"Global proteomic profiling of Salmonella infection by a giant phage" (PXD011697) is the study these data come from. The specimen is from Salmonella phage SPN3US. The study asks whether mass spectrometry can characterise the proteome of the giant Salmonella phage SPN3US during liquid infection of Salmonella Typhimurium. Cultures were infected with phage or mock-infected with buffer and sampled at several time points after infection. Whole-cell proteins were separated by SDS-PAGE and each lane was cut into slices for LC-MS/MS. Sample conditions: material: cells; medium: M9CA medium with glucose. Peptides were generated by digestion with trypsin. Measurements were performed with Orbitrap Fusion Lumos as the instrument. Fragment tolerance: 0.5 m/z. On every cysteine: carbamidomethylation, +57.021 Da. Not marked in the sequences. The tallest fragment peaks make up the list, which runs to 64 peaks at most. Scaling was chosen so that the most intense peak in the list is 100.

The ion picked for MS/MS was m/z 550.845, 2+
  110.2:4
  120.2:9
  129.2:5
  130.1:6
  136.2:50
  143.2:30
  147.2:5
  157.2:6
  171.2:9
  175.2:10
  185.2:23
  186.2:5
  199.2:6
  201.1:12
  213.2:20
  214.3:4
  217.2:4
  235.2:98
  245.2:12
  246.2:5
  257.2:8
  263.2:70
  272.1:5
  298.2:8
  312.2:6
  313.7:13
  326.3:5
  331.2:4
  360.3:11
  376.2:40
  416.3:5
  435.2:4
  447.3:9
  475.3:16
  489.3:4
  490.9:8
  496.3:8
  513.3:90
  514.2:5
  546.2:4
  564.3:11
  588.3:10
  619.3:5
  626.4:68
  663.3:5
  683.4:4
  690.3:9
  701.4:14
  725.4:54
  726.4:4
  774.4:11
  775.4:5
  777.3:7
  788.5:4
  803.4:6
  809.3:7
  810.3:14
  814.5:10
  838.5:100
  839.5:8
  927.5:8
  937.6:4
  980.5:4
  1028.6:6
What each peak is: y1 at 175.2, y4 at 416.3, y5 at 513.3, y5++ at 257.2, y6 at 626.4, y6++ at 313.7, y7 at 725.4, y8 at 838.5, y9 at 937.6, b2 at 263.2, b3 at 376.2, b4 at 475.3, b5 at 588.3, y1-H2O at 157.2, y5-NH3 at 496.3, b2-H2O at 245.2, a2 at 235.2, a4 at 447.3, y5 iso1 at 514.2, y7 iso1 at 726.4, y8 iso1 at 839.5
Proposed peptide: YVLVLPAGLR
ID confidence: confident
Close rivals: none
Chemical formula: C53H89N13O12
Share of listed intensity explained: 62%
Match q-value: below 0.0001
Source protein: Putative DNA-directed RNA polymerase beta subunit 4 (SPN3US_0240, G5DEY3)
Location: 157-166
Taxon: Salmonella phage
Neutral mass: 1099.675 Da
Residues whose order the peaks leave open: A7-L9